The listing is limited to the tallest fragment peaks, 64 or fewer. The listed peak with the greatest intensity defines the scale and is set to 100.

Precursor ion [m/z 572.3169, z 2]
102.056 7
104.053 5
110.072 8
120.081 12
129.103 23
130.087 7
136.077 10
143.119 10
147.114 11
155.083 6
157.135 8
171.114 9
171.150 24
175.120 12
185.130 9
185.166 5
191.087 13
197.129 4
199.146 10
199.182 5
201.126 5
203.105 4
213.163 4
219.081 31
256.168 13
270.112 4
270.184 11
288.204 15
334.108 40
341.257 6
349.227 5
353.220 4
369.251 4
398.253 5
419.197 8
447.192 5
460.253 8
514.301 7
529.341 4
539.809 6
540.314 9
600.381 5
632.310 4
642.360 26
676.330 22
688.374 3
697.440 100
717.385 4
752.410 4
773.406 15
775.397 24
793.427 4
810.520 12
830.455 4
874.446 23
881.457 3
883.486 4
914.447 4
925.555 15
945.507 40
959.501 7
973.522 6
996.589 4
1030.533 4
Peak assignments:
  104.053 Imm-M
  155.083 b2-CH4SO
  175.120 y1
  191.087 a2
  219.081 b2
  270.112 b3-CH4SO
  288.204 y2
  334.108 b3
  349.227 y7^2
  419.197 a4
  447.192 b4
  529.341 y5
  540.314 parent-CH4SO^2
  600.381 y6
  697.440 y7
  810.520 y8
  925.555 y9
  996.589 y10
Matches:
1) M(ox)ADIPAGALIR, 99%
Modified residues: oxidation on M1
Elemental formula: C49H86N14O15S
Calculated mass: 1142.6118 Da
Precursor error: +6.5 ppm
Bonds covered: 8 of 10
Source protein: Flagella basal body rod protein (DEACI_0244, A0A8S0WHV4)
Order not fixed by the main ion series: G7-L9
Probably mixed in: VVGLVTDGDLR, 2+, precursor 572.33. Ions: b2 199.146, b3 256.168, b4 369.251, y4 460.253, y6 676.330, y7 775.397, y9 945.507

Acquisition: The sample material stems from Acididesulfobacillus acetoxydans. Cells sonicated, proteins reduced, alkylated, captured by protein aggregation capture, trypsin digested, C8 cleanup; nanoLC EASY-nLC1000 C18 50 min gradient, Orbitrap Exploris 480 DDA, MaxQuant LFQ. Experimental condition: strain: DSM 29876; material: cells; medium: anoxic basal medium with glycerol and yeast extract; time: mid-exponential phase; treatment: nitrate as electron acceptor (20 mM nitrate). Digest: trypsin. Fragmentation: HCD; instrument: Orbitrap Exploris 480.